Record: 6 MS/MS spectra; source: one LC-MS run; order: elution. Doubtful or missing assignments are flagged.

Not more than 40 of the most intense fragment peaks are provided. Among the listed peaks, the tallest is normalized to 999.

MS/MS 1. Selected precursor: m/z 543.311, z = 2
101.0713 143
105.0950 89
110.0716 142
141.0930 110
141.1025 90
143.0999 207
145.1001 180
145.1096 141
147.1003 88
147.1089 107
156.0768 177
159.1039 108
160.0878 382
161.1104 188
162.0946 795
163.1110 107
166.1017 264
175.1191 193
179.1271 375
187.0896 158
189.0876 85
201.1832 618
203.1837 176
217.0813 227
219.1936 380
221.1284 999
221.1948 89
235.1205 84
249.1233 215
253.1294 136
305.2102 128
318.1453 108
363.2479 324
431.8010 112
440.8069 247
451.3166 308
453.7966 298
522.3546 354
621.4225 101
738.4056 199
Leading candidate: TFSEVAK[iTRAQ8plex] - fair
Peak annotations:
451.3166,y1
522.3546,y2
621.4225,y3
249.1233,b2
318.1453,b3-H2O
221.1284,a2
305.2102,intact tag

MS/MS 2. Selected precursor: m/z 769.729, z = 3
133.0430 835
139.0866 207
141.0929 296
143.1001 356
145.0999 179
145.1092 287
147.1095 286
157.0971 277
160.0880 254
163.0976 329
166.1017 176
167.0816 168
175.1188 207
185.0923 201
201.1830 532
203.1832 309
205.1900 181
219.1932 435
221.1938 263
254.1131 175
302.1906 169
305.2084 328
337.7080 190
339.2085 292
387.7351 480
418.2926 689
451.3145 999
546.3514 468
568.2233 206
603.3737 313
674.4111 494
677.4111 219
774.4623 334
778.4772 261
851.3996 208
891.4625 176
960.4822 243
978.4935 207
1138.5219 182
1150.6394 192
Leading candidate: [iTRAQ8plex]-LQGAC[Carbamidomethyl]GSC[Carbamidomethyl]PSSTMTLK[iTRAQ8plex] via the M+1 peak - firm
Peak annotations:
451.3145,y1
418.2926,b1
546.3514,b2
603.3737,b3
674.4111,b4
891.4625,b6
978.4935,b7
1138.5219,b8
778.4772,y4-H2O
1150.6394,y8-H2O
960.4822,b7-H2O
133.0430,immonium C(cam)
305.2084,intact tag

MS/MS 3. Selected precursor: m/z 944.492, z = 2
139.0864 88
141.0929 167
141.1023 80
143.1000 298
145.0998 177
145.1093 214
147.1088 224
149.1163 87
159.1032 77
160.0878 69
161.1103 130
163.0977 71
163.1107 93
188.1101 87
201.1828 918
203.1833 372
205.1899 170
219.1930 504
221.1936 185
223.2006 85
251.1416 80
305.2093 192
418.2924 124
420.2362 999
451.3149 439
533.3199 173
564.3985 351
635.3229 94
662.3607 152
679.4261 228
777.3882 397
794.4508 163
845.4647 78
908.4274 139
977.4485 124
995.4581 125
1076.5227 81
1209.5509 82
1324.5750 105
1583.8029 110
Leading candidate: [iTRAQ8plex]-DVEEMSVN[Deamidated]DIK[iTRAQ8plex] - firm
Peak annotations:
451.3149,y1
564.3985,y2
679.4261,y3
794.4508,y4
420.2362,b1
777.3882,b4
908.4274,b5
995.4581,b6
1209.5509,b8
1324.5750,b9
977.4485,b6-H2O
1076.5227,b7-H2O
305.2093,intact tag

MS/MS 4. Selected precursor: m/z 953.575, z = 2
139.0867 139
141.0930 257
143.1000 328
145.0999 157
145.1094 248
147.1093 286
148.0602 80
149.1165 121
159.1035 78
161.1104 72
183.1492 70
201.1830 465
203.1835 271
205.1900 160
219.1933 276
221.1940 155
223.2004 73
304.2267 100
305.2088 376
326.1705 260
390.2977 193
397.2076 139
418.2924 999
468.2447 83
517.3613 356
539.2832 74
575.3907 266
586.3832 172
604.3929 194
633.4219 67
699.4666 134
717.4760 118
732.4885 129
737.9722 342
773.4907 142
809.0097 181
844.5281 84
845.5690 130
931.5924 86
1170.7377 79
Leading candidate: [iTRAQ8plex]-IVSIK[iTRAQ8plex]PLN[Deamidated]AAAAQ[Deamidated] - good
Peak annotations:
148.0602,y1
418.2924,b1
517.3613,b2
604.3929,b3
717.4760,b4
737.9722,b8++
773.4907,b9++
809.0097,b10++
844.5281,b11++
586.3832,b3-H2O
699.4666,b4-H2O
390.2977,a1
326.1705,int. PLN[Deamidated]
397.2076,int. PLN[Deamidated]A
468.2447,int. PLN[Deamidated]AA
539.2832,int. PLN[Deamidated]AAA
633.4219,int. SIK[iTRAQ8plex]
732.4885,int. VSIK[iTRAQ8plex]
305.2088,intact tag

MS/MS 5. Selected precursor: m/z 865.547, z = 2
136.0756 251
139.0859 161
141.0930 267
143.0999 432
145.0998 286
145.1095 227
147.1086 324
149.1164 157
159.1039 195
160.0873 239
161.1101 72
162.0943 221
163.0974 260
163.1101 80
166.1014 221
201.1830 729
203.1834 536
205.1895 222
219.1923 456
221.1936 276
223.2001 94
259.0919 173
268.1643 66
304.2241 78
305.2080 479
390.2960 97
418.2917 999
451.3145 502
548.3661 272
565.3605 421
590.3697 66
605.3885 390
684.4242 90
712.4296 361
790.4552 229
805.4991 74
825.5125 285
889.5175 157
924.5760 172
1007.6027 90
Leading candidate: [iTRAQ8plex]-LFFLVTVGPK[iTRAQ8plex] via the M+1 peak - firm
Peak annotations:
451.3145,y1
548.3661,y2
605.3885,y3
805.4991,y5
418.2917,b1
565.3605,b2
712.4296,b3
825.5125,b4
924.5760,b5
1007.6027,b6-H2O
390.2960,a1
684.4242,a3
305.2080,intact tag

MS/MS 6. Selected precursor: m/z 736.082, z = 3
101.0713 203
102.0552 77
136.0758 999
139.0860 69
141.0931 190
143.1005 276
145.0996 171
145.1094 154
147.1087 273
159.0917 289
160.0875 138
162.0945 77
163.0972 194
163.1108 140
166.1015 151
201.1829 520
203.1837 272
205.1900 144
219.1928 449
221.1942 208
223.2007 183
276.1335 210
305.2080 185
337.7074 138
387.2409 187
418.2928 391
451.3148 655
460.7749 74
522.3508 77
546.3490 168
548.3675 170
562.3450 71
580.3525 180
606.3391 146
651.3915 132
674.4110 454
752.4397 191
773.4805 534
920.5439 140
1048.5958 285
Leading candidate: [iTRAQ8plex]-LQQVFQYLETAEK[iTRAQ8plex] via the M+1 peak - firm
Peak annotations:
451.3148,y1
580.3525,y2
651.3915,y3
752.4397,y4
418.2928,b1
546.3490,b2
674.4110,b3
773.4805,b4
920.5439,b5
1048.5958,b6
562.3450,y2-H2O
276.1335,int. FQ
101.0713,immonium Q
102.0552,immonium E
136.0758,immonium Y
305.2080,intact tag

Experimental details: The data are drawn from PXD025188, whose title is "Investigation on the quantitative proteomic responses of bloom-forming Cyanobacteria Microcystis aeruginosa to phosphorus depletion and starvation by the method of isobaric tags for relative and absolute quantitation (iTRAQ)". Sample from Microcystis aeruginosa. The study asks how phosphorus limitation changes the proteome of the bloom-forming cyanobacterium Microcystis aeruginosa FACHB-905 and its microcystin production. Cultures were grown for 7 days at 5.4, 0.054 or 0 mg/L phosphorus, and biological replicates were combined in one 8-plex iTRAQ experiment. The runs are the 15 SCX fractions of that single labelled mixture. The protein sample was treated with trypsin for digestion. Acquisition: HCD on Q Exactive HF.